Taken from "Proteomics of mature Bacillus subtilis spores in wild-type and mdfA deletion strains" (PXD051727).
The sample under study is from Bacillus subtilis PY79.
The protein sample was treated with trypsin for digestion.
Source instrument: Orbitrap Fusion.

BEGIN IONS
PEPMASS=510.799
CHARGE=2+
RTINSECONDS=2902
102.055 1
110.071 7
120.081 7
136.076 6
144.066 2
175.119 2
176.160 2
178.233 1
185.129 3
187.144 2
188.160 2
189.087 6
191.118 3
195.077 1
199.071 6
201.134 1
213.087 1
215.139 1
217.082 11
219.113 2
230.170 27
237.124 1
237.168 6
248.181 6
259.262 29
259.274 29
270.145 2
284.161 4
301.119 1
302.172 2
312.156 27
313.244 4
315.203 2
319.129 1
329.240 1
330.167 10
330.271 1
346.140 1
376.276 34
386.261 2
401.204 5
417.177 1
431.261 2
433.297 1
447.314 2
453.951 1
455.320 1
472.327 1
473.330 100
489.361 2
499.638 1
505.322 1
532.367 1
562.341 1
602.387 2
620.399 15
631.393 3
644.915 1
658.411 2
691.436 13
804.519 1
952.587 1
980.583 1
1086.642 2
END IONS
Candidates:
- DTIAFPK(tmt) (firm)
Calculated monoisotopic mass: 1019.5854 Da; Share of listed intensity explained: 66%; Protein's organism: Bacillus subtilis
Fragment matches: 120.081 -> imm. F, 185.129 -> int(IA), 187.144 -> int(TI-CO), 189.087 -> a2, 191.118 -> int(AF-CO), 199.071 -> b2-H2O, 215.139 -> int(TI), 217.082 -> b2, 219.113 -> int(AF), 230.170 -> cleaved tag, 302.172 -> a3, 312.156 -> b3-H2O, 330.167 -> b3, 376.276 -> y1, 401.204 -> b4, 455.320 -> y2-H2O, 473.330 -> y2, 602.387 -> y3-H2O, 620.399 -> y3, 691.436 -> y4, 804.519 -> y5